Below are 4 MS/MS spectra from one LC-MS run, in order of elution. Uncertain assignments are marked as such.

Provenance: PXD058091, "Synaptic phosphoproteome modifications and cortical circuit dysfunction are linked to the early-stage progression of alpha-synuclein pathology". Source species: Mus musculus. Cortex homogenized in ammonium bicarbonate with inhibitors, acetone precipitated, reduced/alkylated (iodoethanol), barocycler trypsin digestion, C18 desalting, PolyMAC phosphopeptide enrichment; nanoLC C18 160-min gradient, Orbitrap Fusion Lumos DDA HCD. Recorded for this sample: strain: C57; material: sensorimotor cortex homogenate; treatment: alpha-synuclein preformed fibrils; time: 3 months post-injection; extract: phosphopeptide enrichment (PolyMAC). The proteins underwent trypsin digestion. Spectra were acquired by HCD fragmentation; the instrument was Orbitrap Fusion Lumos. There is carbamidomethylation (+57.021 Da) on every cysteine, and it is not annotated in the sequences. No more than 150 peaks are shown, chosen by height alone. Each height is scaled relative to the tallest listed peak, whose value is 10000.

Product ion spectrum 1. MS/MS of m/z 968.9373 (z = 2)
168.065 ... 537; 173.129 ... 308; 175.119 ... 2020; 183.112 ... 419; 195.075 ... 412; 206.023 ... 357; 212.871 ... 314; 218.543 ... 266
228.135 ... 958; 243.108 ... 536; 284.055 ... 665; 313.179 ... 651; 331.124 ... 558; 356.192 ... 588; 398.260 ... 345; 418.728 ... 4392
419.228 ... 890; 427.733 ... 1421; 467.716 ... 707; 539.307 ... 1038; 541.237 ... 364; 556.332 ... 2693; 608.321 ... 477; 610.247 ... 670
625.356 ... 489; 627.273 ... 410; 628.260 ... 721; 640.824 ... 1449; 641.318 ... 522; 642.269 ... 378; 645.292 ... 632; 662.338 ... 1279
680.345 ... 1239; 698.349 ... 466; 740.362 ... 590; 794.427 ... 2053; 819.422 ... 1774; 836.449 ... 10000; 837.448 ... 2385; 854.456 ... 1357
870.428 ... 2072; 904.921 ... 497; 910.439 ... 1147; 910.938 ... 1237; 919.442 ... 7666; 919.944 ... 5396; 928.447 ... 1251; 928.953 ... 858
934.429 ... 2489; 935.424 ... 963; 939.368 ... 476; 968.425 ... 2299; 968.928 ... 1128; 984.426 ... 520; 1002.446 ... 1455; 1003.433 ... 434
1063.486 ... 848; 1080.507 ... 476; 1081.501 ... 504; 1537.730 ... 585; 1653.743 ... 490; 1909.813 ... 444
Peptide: not identified
Neutral mass: 1935.860 Da

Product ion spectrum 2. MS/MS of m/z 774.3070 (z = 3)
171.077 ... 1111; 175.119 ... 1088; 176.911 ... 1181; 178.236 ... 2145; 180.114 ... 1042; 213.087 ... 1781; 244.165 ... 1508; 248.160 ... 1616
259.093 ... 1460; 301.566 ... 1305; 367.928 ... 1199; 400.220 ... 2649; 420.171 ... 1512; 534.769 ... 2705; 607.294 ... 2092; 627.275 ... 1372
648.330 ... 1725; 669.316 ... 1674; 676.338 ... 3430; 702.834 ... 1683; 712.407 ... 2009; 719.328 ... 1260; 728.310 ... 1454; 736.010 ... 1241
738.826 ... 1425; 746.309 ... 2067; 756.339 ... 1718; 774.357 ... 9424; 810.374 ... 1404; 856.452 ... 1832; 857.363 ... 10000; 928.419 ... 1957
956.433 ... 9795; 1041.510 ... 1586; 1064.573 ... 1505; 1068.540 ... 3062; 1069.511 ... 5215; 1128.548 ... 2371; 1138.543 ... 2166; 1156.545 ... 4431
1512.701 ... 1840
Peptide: none found
Neutral mass: 2319.899 Da

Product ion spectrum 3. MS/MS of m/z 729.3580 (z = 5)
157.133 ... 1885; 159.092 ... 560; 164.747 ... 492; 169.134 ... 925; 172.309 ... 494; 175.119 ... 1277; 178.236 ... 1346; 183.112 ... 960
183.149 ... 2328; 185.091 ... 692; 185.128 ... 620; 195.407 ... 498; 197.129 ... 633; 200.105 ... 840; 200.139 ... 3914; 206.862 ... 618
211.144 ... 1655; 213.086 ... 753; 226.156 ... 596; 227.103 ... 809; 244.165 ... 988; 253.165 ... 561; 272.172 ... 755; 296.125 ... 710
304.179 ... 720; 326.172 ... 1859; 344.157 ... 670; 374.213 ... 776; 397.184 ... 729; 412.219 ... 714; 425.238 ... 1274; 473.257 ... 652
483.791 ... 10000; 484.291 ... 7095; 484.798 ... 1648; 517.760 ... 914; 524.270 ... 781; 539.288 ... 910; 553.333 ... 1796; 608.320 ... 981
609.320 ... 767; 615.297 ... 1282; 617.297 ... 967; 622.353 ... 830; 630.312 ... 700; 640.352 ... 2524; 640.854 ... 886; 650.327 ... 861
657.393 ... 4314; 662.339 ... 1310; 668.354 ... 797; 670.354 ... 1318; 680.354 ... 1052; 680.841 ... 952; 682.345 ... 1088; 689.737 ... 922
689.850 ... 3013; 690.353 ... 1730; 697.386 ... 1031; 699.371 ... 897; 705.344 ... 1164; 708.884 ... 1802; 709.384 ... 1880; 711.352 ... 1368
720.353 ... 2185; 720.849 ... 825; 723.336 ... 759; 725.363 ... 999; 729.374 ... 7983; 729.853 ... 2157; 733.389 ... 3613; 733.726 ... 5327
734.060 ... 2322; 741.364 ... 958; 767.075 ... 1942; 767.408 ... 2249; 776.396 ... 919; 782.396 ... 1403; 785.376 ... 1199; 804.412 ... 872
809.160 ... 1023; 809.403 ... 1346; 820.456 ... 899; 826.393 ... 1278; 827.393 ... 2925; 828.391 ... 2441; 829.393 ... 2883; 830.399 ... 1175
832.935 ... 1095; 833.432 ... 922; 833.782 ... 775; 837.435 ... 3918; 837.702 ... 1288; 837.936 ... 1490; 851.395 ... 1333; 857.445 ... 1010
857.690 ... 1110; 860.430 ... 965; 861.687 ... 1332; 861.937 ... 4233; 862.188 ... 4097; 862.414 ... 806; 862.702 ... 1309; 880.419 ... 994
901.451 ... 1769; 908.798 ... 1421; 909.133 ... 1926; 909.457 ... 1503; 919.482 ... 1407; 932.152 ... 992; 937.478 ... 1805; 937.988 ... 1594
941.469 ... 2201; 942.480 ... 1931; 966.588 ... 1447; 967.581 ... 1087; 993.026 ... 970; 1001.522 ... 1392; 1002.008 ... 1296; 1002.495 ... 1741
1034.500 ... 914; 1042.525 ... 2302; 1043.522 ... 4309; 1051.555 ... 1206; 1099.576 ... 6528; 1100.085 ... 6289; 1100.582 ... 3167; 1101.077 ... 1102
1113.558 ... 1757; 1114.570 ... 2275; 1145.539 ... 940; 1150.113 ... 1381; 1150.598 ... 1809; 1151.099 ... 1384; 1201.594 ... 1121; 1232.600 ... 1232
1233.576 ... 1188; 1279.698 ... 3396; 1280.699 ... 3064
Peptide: unidentified
Neutral mass: 3641.754 Da

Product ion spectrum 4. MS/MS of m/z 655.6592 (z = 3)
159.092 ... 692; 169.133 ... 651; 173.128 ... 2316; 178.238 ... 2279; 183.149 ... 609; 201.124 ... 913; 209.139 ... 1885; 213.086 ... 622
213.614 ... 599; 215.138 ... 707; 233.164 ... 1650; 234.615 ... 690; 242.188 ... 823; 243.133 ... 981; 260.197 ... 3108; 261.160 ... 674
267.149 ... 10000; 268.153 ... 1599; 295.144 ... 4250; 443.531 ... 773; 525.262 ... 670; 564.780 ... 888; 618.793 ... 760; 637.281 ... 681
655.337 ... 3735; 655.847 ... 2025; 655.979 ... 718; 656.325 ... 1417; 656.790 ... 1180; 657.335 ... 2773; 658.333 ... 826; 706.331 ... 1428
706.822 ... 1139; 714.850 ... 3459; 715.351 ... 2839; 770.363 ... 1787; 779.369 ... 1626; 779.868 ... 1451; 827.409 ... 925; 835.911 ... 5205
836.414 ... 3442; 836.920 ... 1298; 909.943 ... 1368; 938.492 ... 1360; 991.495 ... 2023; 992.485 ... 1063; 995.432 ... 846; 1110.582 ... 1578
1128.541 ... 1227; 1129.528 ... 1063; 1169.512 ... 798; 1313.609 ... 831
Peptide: not identified
Neutral mass: 1963.956 Da